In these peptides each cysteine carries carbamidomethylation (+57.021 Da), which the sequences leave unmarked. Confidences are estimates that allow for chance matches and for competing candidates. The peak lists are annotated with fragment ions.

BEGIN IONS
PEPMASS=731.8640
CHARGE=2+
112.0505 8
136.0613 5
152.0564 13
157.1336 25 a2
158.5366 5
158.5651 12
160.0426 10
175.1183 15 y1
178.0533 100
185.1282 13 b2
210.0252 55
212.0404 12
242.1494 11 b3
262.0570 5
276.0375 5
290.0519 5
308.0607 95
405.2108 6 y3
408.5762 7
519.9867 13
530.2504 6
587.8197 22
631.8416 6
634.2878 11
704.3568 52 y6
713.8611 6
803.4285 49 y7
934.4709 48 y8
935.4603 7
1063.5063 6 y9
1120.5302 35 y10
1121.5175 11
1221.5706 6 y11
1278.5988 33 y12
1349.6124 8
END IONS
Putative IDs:
  LAGTGEMVAEVTER, 99%
Modifications: none; Molecular formula: C60H103N17O23S; Explained intensity: 41%; Bond coverage: 9 of 13; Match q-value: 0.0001; Protein match: Phosphoserine phosphatase (serB, P0AGB1); Residues: 133-146; Neutral mass: 1461.713 Da; Residues whose order the peaks leave open: L1-A2, A9-V11, T12-E13

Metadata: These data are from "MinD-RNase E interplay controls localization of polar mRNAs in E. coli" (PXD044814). The sample derives from Escherichia coli. Experimental condition: strain: chi1488 (minicell-producing); material: minicells (cell poles); extract: anti-GFP pull-down of MS2-GFP-bound RNA, on-bead tryptic digest. Digestion: trypsin. Measurements were performed with Q Exactive Plus as the instrument. The software merged each recognised isotope cluster into one peak at charge 1.